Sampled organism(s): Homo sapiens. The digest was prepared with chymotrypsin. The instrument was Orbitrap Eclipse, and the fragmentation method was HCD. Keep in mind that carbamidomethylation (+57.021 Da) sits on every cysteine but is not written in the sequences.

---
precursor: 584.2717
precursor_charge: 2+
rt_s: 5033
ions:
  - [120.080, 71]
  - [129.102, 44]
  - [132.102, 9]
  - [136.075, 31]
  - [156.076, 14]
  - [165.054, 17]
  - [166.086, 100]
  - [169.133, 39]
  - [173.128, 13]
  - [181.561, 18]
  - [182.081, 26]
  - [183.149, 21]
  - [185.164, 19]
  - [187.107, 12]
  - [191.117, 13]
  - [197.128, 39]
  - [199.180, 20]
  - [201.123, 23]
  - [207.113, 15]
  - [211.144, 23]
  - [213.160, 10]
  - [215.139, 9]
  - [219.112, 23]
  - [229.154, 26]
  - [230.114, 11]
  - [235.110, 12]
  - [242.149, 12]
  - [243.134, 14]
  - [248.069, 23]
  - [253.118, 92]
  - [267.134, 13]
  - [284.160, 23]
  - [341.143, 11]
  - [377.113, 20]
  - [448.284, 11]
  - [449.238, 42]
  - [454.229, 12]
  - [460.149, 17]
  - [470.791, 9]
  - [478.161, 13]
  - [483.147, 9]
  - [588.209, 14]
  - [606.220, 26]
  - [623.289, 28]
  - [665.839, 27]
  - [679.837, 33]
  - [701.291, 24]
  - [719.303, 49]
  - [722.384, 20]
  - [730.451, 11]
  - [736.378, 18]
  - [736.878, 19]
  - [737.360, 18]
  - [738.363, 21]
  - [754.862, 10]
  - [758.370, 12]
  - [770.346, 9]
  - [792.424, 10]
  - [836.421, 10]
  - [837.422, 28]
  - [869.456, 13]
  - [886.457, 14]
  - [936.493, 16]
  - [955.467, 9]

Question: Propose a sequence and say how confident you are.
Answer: SCETQLPVSF (secure)

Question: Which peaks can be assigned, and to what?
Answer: 120.080 [imm. F] | 166.086 [y1] | 235.110 [y2-H2O] | 248.069 [b2] | 253.118 [y2] | 284.160 [PVS internal] | 377.113 [b3] | 449.238 [y4] | 460.149 [b4-H2O] | 478.161 [b4] | 588.209 [b5-H2O] | 606.220 [b5] | 701.291 [b6-H2O] | 719.303 [b6]

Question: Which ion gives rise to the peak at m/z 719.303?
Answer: m/z 719.303, ion b6, the first 6 residues (SCETQL), charge 1+.

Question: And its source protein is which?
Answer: U5 small nuclear ribonucleoprotein 200 kDa helicase (SNRNP200, O75643), residues 1277 to 1286.

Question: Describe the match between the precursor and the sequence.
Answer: The m/z should be 584.2712 in theory, so the error is +0.9 ppm.